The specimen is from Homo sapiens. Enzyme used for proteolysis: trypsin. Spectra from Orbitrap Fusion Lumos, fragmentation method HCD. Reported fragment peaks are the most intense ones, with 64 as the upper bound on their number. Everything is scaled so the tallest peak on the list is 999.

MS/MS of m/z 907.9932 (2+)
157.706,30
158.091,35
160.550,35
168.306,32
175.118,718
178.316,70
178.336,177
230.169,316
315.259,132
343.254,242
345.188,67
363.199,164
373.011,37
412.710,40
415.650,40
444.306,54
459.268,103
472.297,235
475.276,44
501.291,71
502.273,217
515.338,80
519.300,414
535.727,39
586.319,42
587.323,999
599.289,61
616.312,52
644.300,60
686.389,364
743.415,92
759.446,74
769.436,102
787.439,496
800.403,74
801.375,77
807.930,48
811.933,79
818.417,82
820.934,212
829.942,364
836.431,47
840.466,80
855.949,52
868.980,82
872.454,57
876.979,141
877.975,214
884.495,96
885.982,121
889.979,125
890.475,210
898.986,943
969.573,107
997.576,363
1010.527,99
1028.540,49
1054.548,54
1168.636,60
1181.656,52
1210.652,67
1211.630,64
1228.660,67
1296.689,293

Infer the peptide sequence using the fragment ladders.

Charge 2+ and m/z 907.9932 put the neutral mass of the precursor at 1813.972 Da.

y ions: C-terminus first, starting mass water plus a proton (19.018):
y1 175.118: +156.100 = R
y? 519.300: +344.182 = residues not identified by this step
y? 818.417: +299.117 = residues not identified by this step
y? 1028.540: +210.123 = a gap, perhaps L/I + P
y? 1228.660: +200.120 = a gap, perhaps L/I + S, or T + V
The whole peptide (MH+) lies 586.32 above the last y ion, matching residues not identified by this step

Series: b; read from: N-terminus; start: a proton (1.007):
b1 343.254: +342.247 = L/I with the terminal +229.16
b2 472.297: +129.043 = E
b3 587.323: +115.026 = D
b4 686.389: +99.066 = V
b5 787.439: +101.050 = T
b6 884.495: +97.056 = P
b7 997.576: +113.081 = L/I
b9 1181.656: +184.080 = a gap, perhaps P + S
b10 1296.689: +115.033 = D

Together the steps give [+229.1629]-LEDVTPL(184.080 Da)D(344.182 Da)R, with each open stretch written as its mass. L stands for leucine or isoleucine, which have the same mass.

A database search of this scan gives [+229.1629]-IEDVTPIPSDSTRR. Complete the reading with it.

184.080 = PS (calculated 184.085)
344.182 = STR (calculated 344.181)
Peptide mass: 1813.974 Da (calculated).

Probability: 0.99
Marked peaks: 158.091 (y1-NH3) | 175.118 (y1) | 230.169 (whole tag) | 315.259 (a1) | 343.254 (b1) | 345.188 (internal STR) | 444.306 (a2) | 472.297 (b2) | 501.291 (y4-H2O) | 502.273 (y4-NH3) | 519.300 (y4) | 587.323 (b3) | 616.312 (y5-H2O) | 644.300 (internal PSDSTR) | 686.389 (b4) | 759.446 (a5) | 769.436 (b5-H2O) | 787.439 (b5) | 800.403 (y7-H2O) | 801.375 (y7-NH3) | 811.933 (b13-H2O²⁺) | 818.417 (y7) | 820.934 (b13²⁺) | 884.495 (b6) | 898.986 (precursor-H2O²⁺) | 997.576 (b7) | 1010.527 (y9-H2O) | 1028.540 (y9) | 1181.656 (b9) | 1210.652 (y11-H2O) | 1211.630 (y11-NH3) | 1228.660 (y11) | 1296.689 (b10)